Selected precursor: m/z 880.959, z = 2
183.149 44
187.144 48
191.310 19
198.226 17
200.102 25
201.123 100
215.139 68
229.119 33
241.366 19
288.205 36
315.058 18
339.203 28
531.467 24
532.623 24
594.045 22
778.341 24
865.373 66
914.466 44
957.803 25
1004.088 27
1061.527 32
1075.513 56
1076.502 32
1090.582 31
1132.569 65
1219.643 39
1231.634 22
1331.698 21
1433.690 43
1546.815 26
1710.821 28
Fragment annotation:
| m/z | ion |
|---|---|
| 215.139 | b2+ |
| 1132.569 | y9+ |
| 187.144 | a2+ |
| 914.466 | y7+ |
| 1433.690 | y12+ |
| 1219.643 | b11-H2O+ |
| 1061.527 | y8+ |
| 1231.634 | y10+ |
Match: TLLSDVAFYVQDVYK
Match probability: 90%
Theoretical neutral mass: 1759.9033 Da | Backbone bonds with an ion: 6 of 14 | From protein: DNA-directed RNA polymerase III subunit RPC1 (RPO31, P04051) | Residues: 1164-1178 | Measured neutral mass: 1759.903 Da

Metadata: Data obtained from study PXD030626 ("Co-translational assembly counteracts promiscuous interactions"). Organism(s): Saccharomyces cerevisiae. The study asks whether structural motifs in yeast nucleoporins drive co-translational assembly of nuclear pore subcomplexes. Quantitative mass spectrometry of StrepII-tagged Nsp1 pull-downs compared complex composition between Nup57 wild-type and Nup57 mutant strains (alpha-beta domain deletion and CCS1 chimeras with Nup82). The sample: material: affinity pull-down eluate. Cleaved with trypsin. Instrument | Orbitrap Fusion Lumos. Multiply charged fragments may be listed at their singly charged m/z, since the data were charge-deconvoluted.